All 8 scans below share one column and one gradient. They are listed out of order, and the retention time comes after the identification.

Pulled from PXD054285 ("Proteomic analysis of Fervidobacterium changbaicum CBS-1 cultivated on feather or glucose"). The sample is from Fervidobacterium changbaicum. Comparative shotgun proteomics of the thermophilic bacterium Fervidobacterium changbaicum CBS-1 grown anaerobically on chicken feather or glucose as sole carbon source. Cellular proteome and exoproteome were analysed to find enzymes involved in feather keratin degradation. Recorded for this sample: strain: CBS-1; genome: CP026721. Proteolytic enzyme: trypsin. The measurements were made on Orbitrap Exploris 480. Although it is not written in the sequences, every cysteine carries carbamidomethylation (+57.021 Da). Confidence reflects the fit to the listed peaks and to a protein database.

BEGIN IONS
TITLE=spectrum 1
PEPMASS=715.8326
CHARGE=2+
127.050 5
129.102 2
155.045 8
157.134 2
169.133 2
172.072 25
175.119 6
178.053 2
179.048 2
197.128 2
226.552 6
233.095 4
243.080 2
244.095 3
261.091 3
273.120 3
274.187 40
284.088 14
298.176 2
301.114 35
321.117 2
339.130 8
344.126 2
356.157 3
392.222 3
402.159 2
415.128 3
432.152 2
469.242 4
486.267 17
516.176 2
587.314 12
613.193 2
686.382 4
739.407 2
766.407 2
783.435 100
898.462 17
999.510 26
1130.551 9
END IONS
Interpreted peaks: 175.119 y1 +R; 274.187 y2 +V; 486.267 y4 +PD; 587.314 y5 +T; 686.382 y6 +V; 783.435 y7 +P; 392.222 y7^2; 898.462 y8 +D; 999.510 y9 +T; 1130.551 y10 +M; 172.072 b2 +GN; 301.114 b3 +E; 432.152 b4 +M; 469.242 y4-NH3; 766.407 y7-NH3; 155.045 b2-NH3; 284.088 b3-NH3; 415.128 b4-NH3; 516.176 b5-NH3; 273.120 a3; 169.133 PV-CO internal; 197.128 PV internal; 233.095 MT internal; 243.080 EM-H2O internal; 244.095 NE internal; 261.091 EM internal; 298.176 PVT internal
Candidate peptides:
- GNEMTDPVTPDVR 99%
Recorded at 45.3 min

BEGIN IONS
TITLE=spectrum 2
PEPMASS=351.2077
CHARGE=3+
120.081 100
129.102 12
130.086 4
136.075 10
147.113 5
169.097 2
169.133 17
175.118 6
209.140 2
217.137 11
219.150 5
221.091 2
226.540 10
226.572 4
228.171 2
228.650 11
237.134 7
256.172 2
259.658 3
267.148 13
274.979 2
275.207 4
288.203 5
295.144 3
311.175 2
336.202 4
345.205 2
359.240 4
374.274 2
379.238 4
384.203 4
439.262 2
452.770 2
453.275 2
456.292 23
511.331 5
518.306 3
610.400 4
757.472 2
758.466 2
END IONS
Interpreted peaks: 147.113 y1 +K; 275.207 y2 +K; 374.274 y3 +V; 511.331 y4 +H; 256.172 y4^2; 610.400 y5 +V; 757.472 y6 +F; 379.238 y6^2; 452.770 y7^2 +F; 295.144 b2 +FF; 129.102 y1-H2O; 130.086 y1-NH3; 267.148 a2; 345.205 precursor-H2O^3; 209.140 VH-CO internal; 228.171 VK internal; 237.134 VH internal; 336.202 VHV internal; 384.203 FVH internal; 120.081 imm(F); 453.275 y7^2 13C
Candidate peptides:
- FFFVHVKK 99%
Recorded at 39.7 min

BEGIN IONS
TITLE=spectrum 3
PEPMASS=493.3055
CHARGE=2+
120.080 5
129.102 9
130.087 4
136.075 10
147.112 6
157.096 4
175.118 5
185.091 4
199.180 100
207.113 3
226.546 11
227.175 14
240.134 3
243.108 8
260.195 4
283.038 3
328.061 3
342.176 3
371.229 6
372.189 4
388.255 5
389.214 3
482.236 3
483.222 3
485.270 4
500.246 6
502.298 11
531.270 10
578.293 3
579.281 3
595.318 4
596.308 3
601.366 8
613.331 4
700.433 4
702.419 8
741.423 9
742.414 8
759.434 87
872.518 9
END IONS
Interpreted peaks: 147.112 y1 +K; 260.195 y2 +L; 388.255 y3 +Q; 502.298 y4 +N; 601.366 y5 +V; 702.419 y6 +T; 759.434 y7 +G; 872.518 y8 +I; 227.175 b2 +LI; 129.102 y1-H2O; 130.087 y1-NH3; 371.229 y3-NH3; 485.270 y4-NH3; 741.423 y7-H2O; 742.414 y7-NH3; 199.180 a2; 243.108 NQ internal; 342.176 VNQ internal; 372.189 GTVN internal
Candidate peptides:
- LIGTVNQLK 99%
Recorded at 41.5 min

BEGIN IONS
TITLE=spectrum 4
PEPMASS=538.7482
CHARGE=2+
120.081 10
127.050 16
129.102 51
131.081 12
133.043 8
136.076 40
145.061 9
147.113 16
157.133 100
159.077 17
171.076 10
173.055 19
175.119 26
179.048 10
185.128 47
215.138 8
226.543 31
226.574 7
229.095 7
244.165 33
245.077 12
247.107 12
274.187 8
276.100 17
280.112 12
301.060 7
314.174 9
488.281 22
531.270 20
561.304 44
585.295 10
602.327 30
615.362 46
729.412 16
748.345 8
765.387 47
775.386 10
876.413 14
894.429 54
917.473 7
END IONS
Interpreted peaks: 147.113 y1 +K; 244.165 y2 +P; 561.304 y5 +PGY; 775.386 y7 +DV; 173.055 b2 +GD; 129.102 y1-H2O; 145.061 a2; 136.076 imm(Y)
Candidate peptides:
- GDEDVPGYPK 99%
Recorded at 31.8 min

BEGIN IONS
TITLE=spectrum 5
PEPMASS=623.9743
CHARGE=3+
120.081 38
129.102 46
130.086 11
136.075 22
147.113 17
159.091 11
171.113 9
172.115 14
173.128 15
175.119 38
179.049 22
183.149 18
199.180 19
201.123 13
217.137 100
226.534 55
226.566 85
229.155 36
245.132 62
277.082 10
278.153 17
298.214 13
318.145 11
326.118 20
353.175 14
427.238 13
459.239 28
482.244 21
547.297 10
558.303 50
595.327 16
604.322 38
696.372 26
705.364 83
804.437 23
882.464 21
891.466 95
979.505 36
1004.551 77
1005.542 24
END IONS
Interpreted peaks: 147.113 y1 +K; 278.153 y2 +M; 482.244 y4 +GF; 595.327 y5 +I; 696.372 y6 +T; 979.505 y8 +PW; 459.239 b4; 558.303 b5 +V; 353.175 b6^2 +M(+15.99); 129.102 y1-H2O; 130.086 y1-NH3; 120.081 imm(F); 159.091 imm(W)
Candidate peptides:
- KCAVVM(+15.99)EGPWTIGFMK 99%
Recorded at 75.2 min

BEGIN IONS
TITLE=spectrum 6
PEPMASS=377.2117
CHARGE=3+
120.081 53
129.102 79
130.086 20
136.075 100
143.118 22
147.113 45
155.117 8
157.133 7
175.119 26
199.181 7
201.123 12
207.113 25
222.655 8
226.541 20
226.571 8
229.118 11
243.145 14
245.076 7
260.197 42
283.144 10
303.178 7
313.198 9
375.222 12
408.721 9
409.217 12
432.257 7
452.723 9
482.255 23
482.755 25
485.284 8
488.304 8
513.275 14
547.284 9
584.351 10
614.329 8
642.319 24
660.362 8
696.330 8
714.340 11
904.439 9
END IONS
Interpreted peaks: 147.113 y1 +K; 260.197 y2 +I; 375.222 y3 +D; 488.304 y4 +I; 409.217 y7^2 +EAE; 313.198 b3 +GVR; 513.275 b5 +EA; 642.319 b6 +E; 130.086 y1-NH3; 129.102 a2; 485.284 a5
Candidate peptides:
- GVREAEIDIK 99%
Recorded at 28.9 min

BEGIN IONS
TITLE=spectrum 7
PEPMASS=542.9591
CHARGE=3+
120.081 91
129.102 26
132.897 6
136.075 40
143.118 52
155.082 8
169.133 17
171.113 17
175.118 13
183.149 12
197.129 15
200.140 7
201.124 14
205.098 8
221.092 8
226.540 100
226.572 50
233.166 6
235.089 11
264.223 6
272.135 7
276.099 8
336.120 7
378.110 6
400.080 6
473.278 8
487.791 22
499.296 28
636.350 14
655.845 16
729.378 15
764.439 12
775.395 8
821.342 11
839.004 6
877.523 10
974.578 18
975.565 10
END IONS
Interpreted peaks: 175.118 y1 +R; 473.278 y4 +QIG; 636.350 y5 +Y; 764.439 y6 +K; 877.523 y7 +I; 974.578 y8 +P; 487.791 y8^2; 171.113 b2 +GL; 143.118 a2; 205.098 FG internal; 221.092 GY internal; 336.120 GYD internal; 120.081 imm(F); 136.075 imm(Y)
Candidate peptides:
- GLFGYDPIKYQIGR 99%
Recorded at 76.5 min

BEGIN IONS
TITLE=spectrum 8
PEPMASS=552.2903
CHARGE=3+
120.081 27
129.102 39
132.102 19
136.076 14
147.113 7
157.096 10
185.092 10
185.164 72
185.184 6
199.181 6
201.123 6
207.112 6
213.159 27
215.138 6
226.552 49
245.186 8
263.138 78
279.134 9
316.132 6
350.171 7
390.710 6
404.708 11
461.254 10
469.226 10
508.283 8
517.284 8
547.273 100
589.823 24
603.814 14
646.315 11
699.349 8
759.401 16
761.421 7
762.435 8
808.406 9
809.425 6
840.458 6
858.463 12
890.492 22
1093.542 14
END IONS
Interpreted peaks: 263.138 y2 +PF; 350.171 y3 +S; 157.096 b2 +GV; 508.283 b5 +THI; 808.406 b7 +YH; 404.708 b7^2; 461.254 b8^2 +L; 1093.542 b10 +GD; 547.273 b10^2; 603.814 b11^2 +I; 129.102 a2; 185.092 SP internal; 185.164 IV-CO internal; 201.123 VT internal; 213.159 IV internal; 120.081 imm(F); 136.076 imm(Y)
Candidate peptides:
- GVTHIYHLGDIVSPF 99%
Recorded at 81.7 min